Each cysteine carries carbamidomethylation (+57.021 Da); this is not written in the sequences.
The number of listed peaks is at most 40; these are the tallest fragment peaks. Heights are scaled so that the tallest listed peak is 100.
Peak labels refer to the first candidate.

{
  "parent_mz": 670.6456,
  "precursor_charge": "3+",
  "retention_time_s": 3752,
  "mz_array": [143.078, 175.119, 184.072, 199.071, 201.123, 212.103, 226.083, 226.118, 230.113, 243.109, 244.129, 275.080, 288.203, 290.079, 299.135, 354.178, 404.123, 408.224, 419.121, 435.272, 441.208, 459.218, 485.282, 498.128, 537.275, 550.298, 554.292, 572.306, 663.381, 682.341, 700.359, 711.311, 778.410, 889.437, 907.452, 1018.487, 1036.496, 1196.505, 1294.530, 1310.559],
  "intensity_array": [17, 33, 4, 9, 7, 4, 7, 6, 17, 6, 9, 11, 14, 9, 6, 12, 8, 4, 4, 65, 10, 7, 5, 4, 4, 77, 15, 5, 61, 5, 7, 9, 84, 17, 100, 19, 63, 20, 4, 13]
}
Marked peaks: 175.119 (y(1) +R), 288.203 (y(2) +L), 435.272 (y(3) +F), 550.298 (y(4) +D), 663.381 (y(5) +L), 778.410 (y(6) +D), 907.452 (y(7) +E), 1036.496 (y(8) +E), 1310.559 (y(10) +NC), 244.129 (b(3) +AAT), 459.218 (b(5) +QS), 572.306 (b(6) +L), 700.359 (b(7) +Q), 889.437 (y(7)-H2O), 1018.487 (y(8)-H2O), 711.311 (y(11)-NH3²⁺), 226.118 (b(3)-H2O), 354.178 (b(4)-H2O), 441.208 (b(5)-H2O), 554.292 (b(6)-H2O), 201.123 (internal SL), 212.103 (internal TQ-H2O), 230.113 (internal TQ), 243.109 (internal QN), 275.080 (internal NC), 290.079 (internal CE), 404.123 (internal NCE), 419.121 (internal CEE)
Best match: AATQSLQNCEEDLDFLR - very high
Modifications: only the fixed ones | Molecular formula: C83H132N24O32S | Monoisotopic mass: 2008.9160 Da | Mass error: -0.5 ppm | Explained intensity: 89% | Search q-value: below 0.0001 | Order not fixed by the main ion series: A1-T3, Q4-S5, N8-C9

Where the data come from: The origin of the sample is Sordaria macrospora. Sample conditions: strain: R19027 (wild type); genotype: wild type; genome: PRJNA391581; material: mycelium; time: 7 days; medium: BMM liquid medium; method: trypsin digestion, pH 8. Digestion: trypsin.